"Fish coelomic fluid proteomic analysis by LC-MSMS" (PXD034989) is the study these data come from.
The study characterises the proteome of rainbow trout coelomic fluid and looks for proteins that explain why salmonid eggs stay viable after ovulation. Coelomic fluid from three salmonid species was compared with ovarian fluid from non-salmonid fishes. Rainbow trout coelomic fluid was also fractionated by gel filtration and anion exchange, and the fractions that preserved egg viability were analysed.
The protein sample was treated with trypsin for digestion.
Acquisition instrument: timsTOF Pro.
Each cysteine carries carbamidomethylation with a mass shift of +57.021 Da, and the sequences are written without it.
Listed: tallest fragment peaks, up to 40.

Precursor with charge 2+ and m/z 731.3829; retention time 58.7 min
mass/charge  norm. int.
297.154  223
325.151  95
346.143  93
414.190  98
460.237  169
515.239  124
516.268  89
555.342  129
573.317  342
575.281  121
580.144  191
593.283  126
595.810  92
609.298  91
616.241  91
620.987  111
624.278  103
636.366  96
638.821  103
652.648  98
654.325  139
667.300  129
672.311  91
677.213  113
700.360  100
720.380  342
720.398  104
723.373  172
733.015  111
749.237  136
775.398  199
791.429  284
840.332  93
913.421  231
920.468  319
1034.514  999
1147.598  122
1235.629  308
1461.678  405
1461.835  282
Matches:
* LNSINEAFLTDPK - confident, 99%
Monoisotopic mass: 1460.7511 Da
Mass error: +0.1 ppm
Bond coverage: 7 of 12
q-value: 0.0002
Labelled peaks:
| m/z | ion |
|---|---|
| 1034.514 | y9 |
| 573.317 | y5 |
| 920.468 | y8 |
| 791.429 | y7 |
| 297.154 | b3-H2O |
| 460.237 | y4 |
| 1147.598 | y10 |
| 720.398 | y6 |
| 609.298 | y11-NH3++ |